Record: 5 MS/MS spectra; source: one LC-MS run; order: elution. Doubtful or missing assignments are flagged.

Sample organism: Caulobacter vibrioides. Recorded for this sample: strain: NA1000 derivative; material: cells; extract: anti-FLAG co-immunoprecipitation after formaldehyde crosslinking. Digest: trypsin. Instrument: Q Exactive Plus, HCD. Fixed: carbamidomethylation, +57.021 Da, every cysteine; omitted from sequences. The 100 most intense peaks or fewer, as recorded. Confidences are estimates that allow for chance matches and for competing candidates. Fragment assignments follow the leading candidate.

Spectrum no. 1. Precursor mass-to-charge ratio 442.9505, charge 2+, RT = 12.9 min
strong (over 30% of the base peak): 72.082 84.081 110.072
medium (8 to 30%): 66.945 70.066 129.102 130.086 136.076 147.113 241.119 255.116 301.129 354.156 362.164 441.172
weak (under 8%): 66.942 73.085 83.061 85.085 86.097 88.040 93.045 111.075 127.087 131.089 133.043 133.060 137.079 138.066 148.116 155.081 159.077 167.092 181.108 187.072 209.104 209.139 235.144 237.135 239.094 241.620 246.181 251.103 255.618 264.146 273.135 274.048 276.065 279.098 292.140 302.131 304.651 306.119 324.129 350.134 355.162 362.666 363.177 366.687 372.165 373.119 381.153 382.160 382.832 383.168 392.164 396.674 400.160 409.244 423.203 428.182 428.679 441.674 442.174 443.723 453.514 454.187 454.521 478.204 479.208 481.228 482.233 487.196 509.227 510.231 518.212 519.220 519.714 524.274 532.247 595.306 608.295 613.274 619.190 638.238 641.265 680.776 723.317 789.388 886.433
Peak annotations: nothing assigned
Call: not identified

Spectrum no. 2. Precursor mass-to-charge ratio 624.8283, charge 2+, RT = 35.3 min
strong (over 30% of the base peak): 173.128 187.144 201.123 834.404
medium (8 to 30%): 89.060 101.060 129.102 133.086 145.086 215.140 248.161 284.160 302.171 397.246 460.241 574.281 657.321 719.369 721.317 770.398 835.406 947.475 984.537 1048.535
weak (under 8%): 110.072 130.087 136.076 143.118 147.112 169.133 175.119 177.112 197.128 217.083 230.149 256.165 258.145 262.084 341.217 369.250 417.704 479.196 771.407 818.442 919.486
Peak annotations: nothing assigned
Call: no confident match

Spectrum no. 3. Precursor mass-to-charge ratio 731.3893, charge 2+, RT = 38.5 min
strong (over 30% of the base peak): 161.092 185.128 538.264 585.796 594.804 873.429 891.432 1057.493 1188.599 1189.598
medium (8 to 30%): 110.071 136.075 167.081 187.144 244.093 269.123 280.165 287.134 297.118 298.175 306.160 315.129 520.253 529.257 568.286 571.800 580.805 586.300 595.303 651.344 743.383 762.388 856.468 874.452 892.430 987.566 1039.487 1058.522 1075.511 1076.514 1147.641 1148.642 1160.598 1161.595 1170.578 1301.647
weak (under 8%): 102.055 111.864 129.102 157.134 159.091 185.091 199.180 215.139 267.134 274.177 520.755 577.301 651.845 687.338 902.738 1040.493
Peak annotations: nothing assigned
Call: none found

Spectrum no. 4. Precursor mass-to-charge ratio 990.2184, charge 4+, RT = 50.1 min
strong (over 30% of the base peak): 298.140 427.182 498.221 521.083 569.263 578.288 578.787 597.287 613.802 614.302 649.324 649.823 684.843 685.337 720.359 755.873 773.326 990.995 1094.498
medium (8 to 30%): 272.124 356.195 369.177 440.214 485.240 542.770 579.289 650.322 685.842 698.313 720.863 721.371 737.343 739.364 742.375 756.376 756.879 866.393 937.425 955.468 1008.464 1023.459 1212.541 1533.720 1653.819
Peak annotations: nothing assigned
Call: no peptide assigned

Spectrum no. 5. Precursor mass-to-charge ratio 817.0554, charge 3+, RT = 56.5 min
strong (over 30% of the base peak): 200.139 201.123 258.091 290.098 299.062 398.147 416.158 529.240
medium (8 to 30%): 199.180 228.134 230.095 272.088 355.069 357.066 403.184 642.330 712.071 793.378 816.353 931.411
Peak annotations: nothing assigned
Call: no confident match